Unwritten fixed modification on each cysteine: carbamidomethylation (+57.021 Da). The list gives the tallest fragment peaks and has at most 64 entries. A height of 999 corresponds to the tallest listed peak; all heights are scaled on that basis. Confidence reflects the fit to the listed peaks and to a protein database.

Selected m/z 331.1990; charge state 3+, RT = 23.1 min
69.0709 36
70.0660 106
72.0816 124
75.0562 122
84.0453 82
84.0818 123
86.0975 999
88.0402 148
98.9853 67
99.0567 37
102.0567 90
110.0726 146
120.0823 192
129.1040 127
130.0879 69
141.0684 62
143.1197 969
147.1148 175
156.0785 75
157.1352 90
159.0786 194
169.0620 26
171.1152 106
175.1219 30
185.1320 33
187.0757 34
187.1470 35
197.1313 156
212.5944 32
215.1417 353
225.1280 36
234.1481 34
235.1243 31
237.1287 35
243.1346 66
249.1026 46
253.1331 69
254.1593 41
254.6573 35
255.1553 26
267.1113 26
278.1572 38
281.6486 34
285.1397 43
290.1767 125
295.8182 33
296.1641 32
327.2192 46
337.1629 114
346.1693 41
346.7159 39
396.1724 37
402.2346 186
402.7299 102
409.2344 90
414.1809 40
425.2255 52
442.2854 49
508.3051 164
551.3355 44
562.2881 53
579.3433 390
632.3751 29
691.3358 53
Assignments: L/I immonium (86.0975); a2 (143.1197); y5 (579.3433); internal IE-CO (215.1417); y7-H2O^2 (402.2346); y4 (508.3051); H immonium (110.0726); y5^2 (290.1767); V immonium (72.0816); P immonium (70.0660); b2 (171.1152); y7-NH3^2 (402.7299); internal LA-CO (157.1352); E immonium (102.0567); y3 (409.2344); E-H2O immonium (84.0453); y1 (156.0785); y2 (253.1331); internal IE (243.1346); internal AVR (327.2192); y6^2 (346.7159); internal IE-H2O (225.1280); y4^2 (254.6573); internal LA (185.1320)
First choice: GIELAVRPH
Confidence: secure
Close rivals: none in contention
Mods: none
Calculated monoisotopic mass: 990.5611 Da
Share of listed intensity explained: 64%
Source protein: Zinc phosphodiesterase ELAC protein 2 (ELAC2, Q9BQ52)
Protein positions: 160-168
Species: Homo sapiens
Measured neutral mass: 990.575 Da
Peptide ends: one end was not made by the enzyme
Residues the ladder does not order: G1-I2

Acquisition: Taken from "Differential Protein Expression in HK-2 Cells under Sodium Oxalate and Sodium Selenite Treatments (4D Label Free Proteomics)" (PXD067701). The analysed material came from Homo sapiens. Recorded for this sample: strain: HK-2; material: cells. Cleaved with trypsin. Mass spectrometer: Q Exactive. Fragmentation method: HCD.